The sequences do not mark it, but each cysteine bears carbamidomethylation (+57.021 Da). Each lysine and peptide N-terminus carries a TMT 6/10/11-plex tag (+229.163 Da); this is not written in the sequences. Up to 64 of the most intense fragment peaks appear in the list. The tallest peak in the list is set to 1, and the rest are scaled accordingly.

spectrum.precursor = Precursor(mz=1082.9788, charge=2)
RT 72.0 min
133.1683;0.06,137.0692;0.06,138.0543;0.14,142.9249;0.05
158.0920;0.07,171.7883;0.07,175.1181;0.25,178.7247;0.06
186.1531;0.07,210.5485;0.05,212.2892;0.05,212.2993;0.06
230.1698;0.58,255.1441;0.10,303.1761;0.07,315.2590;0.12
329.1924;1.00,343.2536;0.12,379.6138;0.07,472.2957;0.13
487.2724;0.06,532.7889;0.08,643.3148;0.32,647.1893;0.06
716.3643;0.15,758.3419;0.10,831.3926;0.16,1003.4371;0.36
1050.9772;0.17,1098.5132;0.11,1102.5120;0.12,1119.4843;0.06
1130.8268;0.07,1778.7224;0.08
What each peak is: 175.12 [y1]; 329.19 [y3]; 643.31 [y6]; 758.34 [y7]; 343.25 [b1]; 472.30 [b2]; 716.36 [b4]; 831.39 [b5]; 1003.44 [b7]; 1102.51 [b8]; 158.09 [y1-NH3]; 255.14 [y2-NH3]; 1098.51 [y11-CH4SO]; 315.26 [a1]; 1050.98 [p-CH4SO²⁺]; 230.17 [cleaved tag]
Plausible peptides:
1) LEEDDGDVAM(ox)SDAQDGPR - high
Calculated monoisotopic mass: 2163.9429 Da
Matched intensity: 76%
Cleavages seen: 10 of 17
Organism: Homo sapiens
Measured neutral mass: 2163.943 Da

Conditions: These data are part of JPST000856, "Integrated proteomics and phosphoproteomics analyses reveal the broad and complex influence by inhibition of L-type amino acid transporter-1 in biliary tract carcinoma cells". The sample was taken from Homo sapiens. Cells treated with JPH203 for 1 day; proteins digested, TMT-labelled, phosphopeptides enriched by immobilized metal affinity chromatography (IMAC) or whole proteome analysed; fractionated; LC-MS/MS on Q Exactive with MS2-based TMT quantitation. Experimental condition: strain: KKU-055; material: biliary tract cancer cells; extract: whole proteome. The proteins had been digested by trypsin. Acquisition instrument: Q Exactive.